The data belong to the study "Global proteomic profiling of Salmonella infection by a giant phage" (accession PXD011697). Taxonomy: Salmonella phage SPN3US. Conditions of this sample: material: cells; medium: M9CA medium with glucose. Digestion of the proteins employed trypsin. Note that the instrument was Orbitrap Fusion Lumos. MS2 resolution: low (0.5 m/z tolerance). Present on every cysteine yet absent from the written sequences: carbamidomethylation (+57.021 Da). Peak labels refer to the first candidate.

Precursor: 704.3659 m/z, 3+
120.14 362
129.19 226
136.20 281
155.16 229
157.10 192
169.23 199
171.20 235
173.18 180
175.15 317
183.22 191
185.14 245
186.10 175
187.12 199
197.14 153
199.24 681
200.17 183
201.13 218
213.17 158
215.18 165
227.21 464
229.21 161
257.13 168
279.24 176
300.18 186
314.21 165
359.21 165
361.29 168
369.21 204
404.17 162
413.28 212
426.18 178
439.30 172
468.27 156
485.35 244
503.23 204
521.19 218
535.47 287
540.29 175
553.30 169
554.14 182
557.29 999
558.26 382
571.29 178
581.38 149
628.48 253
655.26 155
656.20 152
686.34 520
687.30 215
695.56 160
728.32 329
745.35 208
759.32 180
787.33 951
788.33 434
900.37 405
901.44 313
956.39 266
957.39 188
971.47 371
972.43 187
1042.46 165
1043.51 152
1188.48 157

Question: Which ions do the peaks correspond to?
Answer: 175.15 -> y1 | 361.29 -> y3 | 557.29 -> y5 | 279.24 -> y5++ | 686.34 -> y6 | 787.33 -> y7 | 900.37 -> y8 | 971.47 -> y9 | 1042.46 -> y10 | 655.26 -> y13++ | 257.13 -> b3 | 404.17 -> b4 | 503.23 -> b5 | 745.35 -> b7 | 956.39 -> b10 | 535.47 -> b11++ | 571.29 -> b12++ | 157.10 -> y1-H2O | 728.32 -> b7-NH3 | 558.26 -> y5 13C | 687.30 -> y6 13C | 788.33 -> y7 13C | 957.39 -> b10 13C | 972.43 -> y9 13C

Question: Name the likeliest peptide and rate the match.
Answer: GQAM[Oxidation]VEIGPGLAALTEPVGER, almost certain, 99%

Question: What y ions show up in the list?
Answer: y1, y3, y5, y6, y7, y8, y9, y10 and y13.